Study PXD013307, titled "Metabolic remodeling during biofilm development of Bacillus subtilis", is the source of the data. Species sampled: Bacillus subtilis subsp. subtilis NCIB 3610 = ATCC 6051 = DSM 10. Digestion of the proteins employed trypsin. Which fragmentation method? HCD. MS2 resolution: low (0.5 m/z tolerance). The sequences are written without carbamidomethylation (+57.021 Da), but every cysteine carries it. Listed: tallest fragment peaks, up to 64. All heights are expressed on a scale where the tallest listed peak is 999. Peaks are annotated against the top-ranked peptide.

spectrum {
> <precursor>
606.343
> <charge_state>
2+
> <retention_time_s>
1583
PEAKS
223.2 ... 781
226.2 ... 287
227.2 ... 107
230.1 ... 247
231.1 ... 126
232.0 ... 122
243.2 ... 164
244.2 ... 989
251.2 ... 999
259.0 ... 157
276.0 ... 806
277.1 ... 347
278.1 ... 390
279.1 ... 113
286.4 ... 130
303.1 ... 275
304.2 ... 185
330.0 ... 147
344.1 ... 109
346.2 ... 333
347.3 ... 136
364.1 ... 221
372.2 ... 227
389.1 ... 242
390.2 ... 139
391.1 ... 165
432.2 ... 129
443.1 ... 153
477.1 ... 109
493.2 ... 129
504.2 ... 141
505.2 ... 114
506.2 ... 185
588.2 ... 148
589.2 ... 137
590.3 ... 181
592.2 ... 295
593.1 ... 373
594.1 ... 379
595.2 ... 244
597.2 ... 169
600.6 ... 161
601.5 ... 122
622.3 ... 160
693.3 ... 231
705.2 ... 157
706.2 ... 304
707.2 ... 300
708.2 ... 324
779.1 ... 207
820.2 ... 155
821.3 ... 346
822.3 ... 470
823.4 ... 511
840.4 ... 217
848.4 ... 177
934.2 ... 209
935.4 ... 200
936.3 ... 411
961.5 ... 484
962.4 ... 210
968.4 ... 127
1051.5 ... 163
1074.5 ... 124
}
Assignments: 244.2 y2 +PK, 372.2 y3 +K, 590.3 y5 +AF, 848.4 y7 +EE, 961.5 y8 +I, 1074.5 y9 +L, 251.2 b2 +HL, 364.1 b3 +I, 493.2 b4 +E, 622.3 b5 +E, 693.3 b6 +A, 840.4 b7 +F, 968.4 b8 +K, 226.2 y2-H2O, 346.2 b3-H2O, 223.2 a2, 597.2 parent-H2O^2, 962.4 y8 iso1
Proposed peptide: HLIEEAFKPK
Confidence: 99%
Chemical formula: C57H90N14O15
Theoretical neutral mass: 1210.6710 Da
Share of listed intensity explained: 36%
Protein match: DegV domain-containing protein YitS (yitS, P70945)
Organism: Bacillus subtilis
Observed mass: 1210.671 Da